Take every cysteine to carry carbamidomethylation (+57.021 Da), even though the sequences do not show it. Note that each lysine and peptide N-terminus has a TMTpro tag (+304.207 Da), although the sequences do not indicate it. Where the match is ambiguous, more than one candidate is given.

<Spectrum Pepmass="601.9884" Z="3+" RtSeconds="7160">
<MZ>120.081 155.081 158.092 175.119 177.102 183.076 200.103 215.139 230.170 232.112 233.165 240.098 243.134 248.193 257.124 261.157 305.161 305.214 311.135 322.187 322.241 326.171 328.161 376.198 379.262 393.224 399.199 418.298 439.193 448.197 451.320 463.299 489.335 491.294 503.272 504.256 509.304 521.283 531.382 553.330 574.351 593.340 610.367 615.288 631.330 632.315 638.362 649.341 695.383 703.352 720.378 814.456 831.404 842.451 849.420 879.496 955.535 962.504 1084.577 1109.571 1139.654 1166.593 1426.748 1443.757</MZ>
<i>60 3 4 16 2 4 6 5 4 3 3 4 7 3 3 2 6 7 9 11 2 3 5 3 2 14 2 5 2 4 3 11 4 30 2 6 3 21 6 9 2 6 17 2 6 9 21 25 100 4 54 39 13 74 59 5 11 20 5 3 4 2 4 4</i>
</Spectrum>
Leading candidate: WFGFLEAQQAFR
Confidence: firm, 99%
Lower-ranked matches: none
PTMs: only the fixed ones; Molecular formula: C81[13C]7H123N19[15N]2O20; Calculated mass: 1802.9429 Da; Error: +0.3 ppm; Intensity explained: 86%; Bond coverage: 11 of 11; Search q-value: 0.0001; Protein: Bifunctional glutamate/proline--tRNA ligase (Eprs1, Q8CGC7); Position in protein: 150-161; Organism: Mus musculus; Observed mass: 1802.943 Da; Order taken from the database: none
Fragment annotation: 695.38 -> b3, 842.45 -> b4, 120.08 -> imm F, 849.42 -> y7, 720.38 -> y6, 814.46 -> a4, 491.29 -> b1, 649.34 -> y5, 521.28 -> y4, 638.36 -> b2, 962.50 -> y8, 610.37 -> a2, 175.12 -> y1, 393.22 -> y3, 831.40 -> y7-18, 463.30 -> a1, 322.19 -> y2, 955.54 -> b5, 632.32 -> y5-17, 305.21 -> intact tag, 243.13 -> int. LE, 504.26 -> y4-17, 305.16 -> y2-17, 200.10 -> int. AQ, 328.16 -> int. AQQ, 1084.58 -> b6, 215.14 -> int. LE-28, 703.35 -> y6-17, 158.09 -> y1-17, 376.20 -> y3-17, 257.12 -> int. QQ, 1109.57 -> y9, 503.27 -> y4-18, 1166.59 -> y10, 399.20 -> int. AQQA

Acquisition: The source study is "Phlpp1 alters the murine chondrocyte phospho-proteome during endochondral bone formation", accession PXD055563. Sample: Mus musculus. Recorded for this sample: material: chondrocytes; extract: total protein (unenriched); fraction: 11. Digestion enzyme: trypsin. MS used: Orbitrap Fusion Lumos.